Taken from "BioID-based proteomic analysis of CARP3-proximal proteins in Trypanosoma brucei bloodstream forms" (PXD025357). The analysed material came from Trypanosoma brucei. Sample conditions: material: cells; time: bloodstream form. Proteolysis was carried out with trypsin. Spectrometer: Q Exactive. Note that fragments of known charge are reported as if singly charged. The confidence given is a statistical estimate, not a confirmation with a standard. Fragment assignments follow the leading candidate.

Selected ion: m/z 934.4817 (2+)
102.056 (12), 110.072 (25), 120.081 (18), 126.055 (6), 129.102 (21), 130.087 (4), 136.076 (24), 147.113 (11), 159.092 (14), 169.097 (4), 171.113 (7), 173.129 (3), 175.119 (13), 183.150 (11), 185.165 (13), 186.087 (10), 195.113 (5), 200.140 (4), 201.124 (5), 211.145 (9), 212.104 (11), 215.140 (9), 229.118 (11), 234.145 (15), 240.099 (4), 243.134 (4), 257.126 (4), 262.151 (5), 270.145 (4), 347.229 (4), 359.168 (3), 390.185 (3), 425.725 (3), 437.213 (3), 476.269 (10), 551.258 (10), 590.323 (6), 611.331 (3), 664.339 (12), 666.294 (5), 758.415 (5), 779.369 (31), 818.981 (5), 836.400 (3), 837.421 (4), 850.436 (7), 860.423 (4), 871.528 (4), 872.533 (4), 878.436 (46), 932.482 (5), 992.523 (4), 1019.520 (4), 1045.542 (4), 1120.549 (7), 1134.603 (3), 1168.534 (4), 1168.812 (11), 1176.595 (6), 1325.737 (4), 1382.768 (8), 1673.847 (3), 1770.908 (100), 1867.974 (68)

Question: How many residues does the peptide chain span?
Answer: It has 17 residues.

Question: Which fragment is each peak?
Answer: y16 (1770.91), parent (1867.97), y1-18 (129.10), y2 (234.15), W immonium (159.09), E immonium (102.06), y1 (147.11), y4 (476.27), y11 (1176.60), b2 (195.11), y15(2+) (837.42), y1-17 (130.09), y3 (347.23), b10 (1019.52), y15 (1673.85)

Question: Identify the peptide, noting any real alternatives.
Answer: PPPLWTGGVNIMEEISK
Match probability: 99%

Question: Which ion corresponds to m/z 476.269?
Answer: The peak at m/z 476.269 is y4: the last 4 residues (EISK), charge 1+.